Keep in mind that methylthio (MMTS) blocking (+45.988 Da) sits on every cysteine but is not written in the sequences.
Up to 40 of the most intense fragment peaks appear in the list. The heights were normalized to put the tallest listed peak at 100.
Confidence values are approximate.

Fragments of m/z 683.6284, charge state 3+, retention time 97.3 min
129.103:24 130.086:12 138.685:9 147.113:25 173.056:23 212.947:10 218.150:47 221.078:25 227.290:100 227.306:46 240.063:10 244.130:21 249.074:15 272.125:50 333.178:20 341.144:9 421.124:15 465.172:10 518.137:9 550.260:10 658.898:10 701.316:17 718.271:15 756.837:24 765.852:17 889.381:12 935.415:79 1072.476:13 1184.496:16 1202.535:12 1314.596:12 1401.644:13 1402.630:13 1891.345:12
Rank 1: DGVCVQSLEHPGCIWDAK, very high, 99%
Modified residues: only the fixed ones
Monoisotopic mass: 2047.8624 Da
Explained intensity: 63%
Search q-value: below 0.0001
Neutral mass: 2047.863 Da
Stretches of unproven order: D1-G2, V5-Q6, L8-E9, P11-W15
Fragment annotation: y8 at 935.415; b3 at 272.125; y2 at 218.150; internal VC-CO at 221.078; y1 at 147.113; y1-H2O at 129.103; y13-NH3++ at 756.837; b2 at 173.056; a3 at 244.130; y3 at 333.178; y12++ at 701.316; y10-NH3 at 1184.496; internal VC at 249.074; b4 at 421.124; internal PGCIWD at 718.271; y12 at 1401.644; y9 at 1072.476; y1-NH3 at 130.086; y15++ at 889.381; y11 at 1314.596

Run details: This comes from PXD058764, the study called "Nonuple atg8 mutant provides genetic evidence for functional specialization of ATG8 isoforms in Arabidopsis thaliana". The biological source of the sample is Arabidopsis thaliana. Conditions of this sample: strain: Col-0; material: seedlings, 7-day-old; extract: streptavidin pull-down of biotinylated proteins, on-bead trypsin digest. The proteins underwent trypsin digestion. Acquisition: HCD on Orbitrap Exploris 480.